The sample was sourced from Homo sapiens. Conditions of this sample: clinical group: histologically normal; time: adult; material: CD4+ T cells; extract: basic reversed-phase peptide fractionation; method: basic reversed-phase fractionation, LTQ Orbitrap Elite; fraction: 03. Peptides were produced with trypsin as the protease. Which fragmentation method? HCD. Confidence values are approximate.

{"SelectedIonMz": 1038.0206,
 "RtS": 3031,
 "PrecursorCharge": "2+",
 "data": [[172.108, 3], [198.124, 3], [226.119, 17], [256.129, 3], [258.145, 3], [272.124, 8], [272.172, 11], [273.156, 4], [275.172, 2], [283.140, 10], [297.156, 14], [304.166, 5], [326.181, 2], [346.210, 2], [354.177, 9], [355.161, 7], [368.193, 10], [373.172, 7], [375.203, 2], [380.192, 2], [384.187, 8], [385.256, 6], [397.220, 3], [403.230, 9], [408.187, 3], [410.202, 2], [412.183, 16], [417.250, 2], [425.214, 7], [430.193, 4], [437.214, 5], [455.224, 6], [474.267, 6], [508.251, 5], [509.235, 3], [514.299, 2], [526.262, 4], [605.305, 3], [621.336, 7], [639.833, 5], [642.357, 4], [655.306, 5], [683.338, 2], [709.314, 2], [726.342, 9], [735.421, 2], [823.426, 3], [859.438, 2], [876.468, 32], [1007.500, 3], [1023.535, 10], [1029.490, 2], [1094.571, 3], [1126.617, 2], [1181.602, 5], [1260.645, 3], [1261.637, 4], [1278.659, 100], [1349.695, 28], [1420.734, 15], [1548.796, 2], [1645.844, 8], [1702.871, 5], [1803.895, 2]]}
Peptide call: (carb)-DITGPQAAPSAFPHQELPR, 0.99
Monoisotopic mass: 2074.0232 Da
Precursor mass error: +1.7 ppm
Explained intensity: 81%
Backbone bonds with an ion: 15 of 18
Protein's organism: Homo sapiens
Order not fixed by the main ion series: D1-I2, P13-H14, P18-R19
Peak annotations:
272.17,y2+
385.26,y3+
514.30,y4+
642.36,y5+
876.47,y7+
1023.54,y8+
1094.57,y9+
1181.60,y10+
1278.66,y11+
639.83,y11++
1349.70,y12+
1420.73,y13+
1548.80,y14+
1645.84,y15+
823.43,y15++
1702.87,y16+
272.12,b2+
373.17,b3+
430.19,b4+
655.31,b6+
726.34,b7+
859.44,y7-NH3+
1260.65,y11-H2O+
1261.64,y11-NH3+
355.16,b3-H2O+
412.18,b4-H2O+
509.24,b5-H2O+
709.31,b7-NH3+
198.12,PQ-CO internal
226.12,PQ internal
256.13,TGP internal
283.14,GPQ internal
297.16,PQA internal
354.18,GPQA internal
368.19,PQAA internal
384.19,TGPQ internal
508.25,HQEL internal
605.31,PHQEL internal